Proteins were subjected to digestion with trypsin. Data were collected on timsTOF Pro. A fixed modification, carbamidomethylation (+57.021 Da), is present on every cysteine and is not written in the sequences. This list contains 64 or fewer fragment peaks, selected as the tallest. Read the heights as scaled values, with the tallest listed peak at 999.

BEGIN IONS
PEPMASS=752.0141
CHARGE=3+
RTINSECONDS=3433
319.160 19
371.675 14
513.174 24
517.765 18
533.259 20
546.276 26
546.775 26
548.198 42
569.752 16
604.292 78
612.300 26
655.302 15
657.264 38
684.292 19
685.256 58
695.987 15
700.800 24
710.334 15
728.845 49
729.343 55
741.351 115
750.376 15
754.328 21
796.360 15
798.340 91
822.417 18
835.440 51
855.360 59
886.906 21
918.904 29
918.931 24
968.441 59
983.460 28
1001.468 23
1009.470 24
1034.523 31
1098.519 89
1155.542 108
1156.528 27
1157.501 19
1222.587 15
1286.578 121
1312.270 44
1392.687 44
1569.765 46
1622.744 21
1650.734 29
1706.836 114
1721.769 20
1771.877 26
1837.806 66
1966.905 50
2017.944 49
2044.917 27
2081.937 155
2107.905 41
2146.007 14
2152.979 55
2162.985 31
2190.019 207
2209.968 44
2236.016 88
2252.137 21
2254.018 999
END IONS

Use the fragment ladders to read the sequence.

The precursor appears at m/z 752.0141 with charge 3+; its neutral mass is 2253.020 Da.

Starting from water plus a proton (19.018), the y series reads from the C-terminus:
y(n) 319.160: +300.142 = a gap consistent with H + Y, or N + W
y(n) 533.259: +214.099 = a gap consistent with D + V
y(n) 604.292: +71.033 = A
y(n) 741.351: +137.059 = H
y(n) 1001.468: +260.117 = a gap consistent with L/I + M(+15.99), or P + Y
y(n) 1098.519: +97.051 = P
y(n) 1155.542: +57.023 = G
y(n) 1286.578: +131.036 = M
y(n) 1569.765: +283.187 = unidentified residues
y(n) 1706.836: +137.071 = H
y(n) 1966.905: +260.069 = a gap consistent with E + M
y(n) 2081.937: +115.032 = D
y(n) 2152.979: +71.042 = A
Going from the last y ion to the whole peptide (MH+): 101.05 = T

b series | from N-terminus | start H+ (1.007):
b(n) 548.198: +547.191 = unidentified residues
b(n) 685.256: +137.058 = H
b(n) 798.340: +113.084 = L/I
b(n) 855.360: +57.020 = G
b(n) 968.441: +113.081 = L/I
b(n) 1650.734: +682.293 = unidentified residues
b(n) 1721.769: +71.035 = A
b(n) 2107.905: +386.136 = unidentified residues
MH+ less water exceeds the last b ion by 128.11, corresponding to K

Joining the ladders at b 2107.905 and y 319.160: 172.03 = a gap consistent with D + G

The steps fix TAD{260.069}HLGLMGP{260.117}HA{214.099}{172.03}K, where a mass stands for residues that they leave open. L = Leu or Ile.

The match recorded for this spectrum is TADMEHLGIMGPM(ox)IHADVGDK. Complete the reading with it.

260.069 Da is ME, whose residues add up to 260.083.
260.117 Da is M(ox)I, whose residues add up to 260.119.
214.099 Da is DV, whose residues add up to 214.095.
172.03 Da is GD, whose residues add up to 172.048.
Whole peptide: calculated 2253.023 Da, measured 2253.020.

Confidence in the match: 99%
Explained peaks: parent 2254.018; y19 2081.937; y12 1286.578; y7 741.351; y16 1706.836; y11 1155.542; b7 798.340; y10 1098.519; y6 604.292; b8 855.360; b9 968.441; b6 685.256; y14++ isotope 729.343; y20 2152.979; y18 1966.905; y14++ 728.845; y19-CH4SO 2017.944; y15 1569.765; y14-CH4SO 1392.687; b5 548.198; b20 2107.905; a6 657.264; y10-CH4SO 1034.523; b17++ 918.904; b15 1650.734; y9-H2O 983.460; y17-CH4SO 1771.877; DMEH internal 513.174; b13++ 700.800; y9 1001.468; a15 1622.744; y5 533.259; b16 1721.769; y3 319.160; b11-H2O++ 569.752; y12-CH4SO 1222.587